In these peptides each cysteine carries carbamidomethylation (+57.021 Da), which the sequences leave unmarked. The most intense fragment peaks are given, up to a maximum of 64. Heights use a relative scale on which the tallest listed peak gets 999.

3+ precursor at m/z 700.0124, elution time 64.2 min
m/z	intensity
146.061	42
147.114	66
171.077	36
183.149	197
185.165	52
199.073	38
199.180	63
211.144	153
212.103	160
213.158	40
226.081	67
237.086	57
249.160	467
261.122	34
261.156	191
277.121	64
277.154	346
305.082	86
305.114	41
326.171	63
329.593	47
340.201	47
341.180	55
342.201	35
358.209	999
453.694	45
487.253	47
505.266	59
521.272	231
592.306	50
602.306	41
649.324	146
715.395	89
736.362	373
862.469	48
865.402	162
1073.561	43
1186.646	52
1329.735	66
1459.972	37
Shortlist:
- YLLDPLFENQESGAYPNK (0.99)
Mods: none; Formula: C96H140N22O31; Calculated mass: 2097.0055 Da; Precursor error: +4.7 ppm; Explained intensity: 80%; Backbone bonds with an ion: 12 of 17; From protein: Glutaminase GtaA (SMACR_06286, A0A8S8ZZ04); Position in protein: 404-421; Neutral mass: 2097.015 Da; Residues the ladder does not order: Y1-L2, L3-D4, P5-L6, E8-Q10
Peak assignments: 147.114 -> y1 | 183.149 -> int PL-CO | 211.144 -> int PL | 212.103 -> int PN | 249.160 -> a2 | 261.122 -> int YP | 261.156 -> y2 | 277.154 -> b2 | 326.171 -> int LDP | 341.180 -> y3-NH3 | 342.201 -> int LLD | 358.209 -> y3 | 487.253 -> b4-H2O | 505.266 -> b4 | 521.272 -> y4 | 592.306 -> y5 | 649.324 -> y6 | 715.395 -> b6 | 736.362 -> y7 | 862.469 -> b7 | 865.402 -> y8

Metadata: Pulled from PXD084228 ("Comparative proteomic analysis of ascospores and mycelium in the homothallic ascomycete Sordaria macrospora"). The analysed material came from Sordaria macrospora. Conditions of this sample: genotype: wild type; medium: SWG medium. Digestion of the proteins employed trypsin. These are HCD spectra acquired on Q Exactive HF.